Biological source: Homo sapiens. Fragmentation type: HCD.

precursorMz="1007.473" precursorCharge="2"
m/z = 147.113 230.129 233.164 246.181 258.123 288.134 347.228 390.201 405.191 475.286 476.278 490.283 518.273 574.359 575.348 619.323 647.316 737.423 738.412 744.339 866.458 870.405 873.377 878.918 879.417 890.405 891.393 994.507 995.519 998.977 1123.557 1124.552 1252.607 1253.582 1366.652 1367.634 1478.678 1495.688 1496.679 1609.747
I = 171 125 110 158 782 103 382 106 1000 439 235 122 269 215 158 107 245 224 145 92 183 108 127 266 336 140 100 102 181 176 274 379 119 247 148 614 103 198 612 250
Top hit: AWFIEN(+0.98)EEQEYVQTVK
Reliability: 0.50
Alternatives: AWFIENEEQ(+0.98)EYVQTVK [0.45]
Protein: Annexin A1 (ANXA1, P04083)
Organism: Homo sapiens
Measured neutral mass: 2012.931 Da
Annotation (best match): 147.113 = y1, 230.129 = a2, 246.181 = y2, 258.123 = b2, 347.228 = y3, 390.201 = int(FIE), 405.191 = b3, 475.286 = y4, 490.283 = a4, 518.273 = b4, 574.359 = y5, 619.323 = a5, 647.316 = b5, 737.423 = y6, 744.339 = b6-H2O, 866.458 = y7, 870.405 = y14-NH3(2+), 873.377 = b7-H2O, 878.918 = y14(2+), 879.417 = y14(2+) isotope, 891.393 = b7, 994.507 = y8, 998.977 = prec-NH3(2+), 1123.557 = y9, 1124.552 = y9 isotope, 1252.607 = y10, 1367.634 = y11, 1478.678 = y12-H2O, 1496.679 = y12, 1609.747 = y13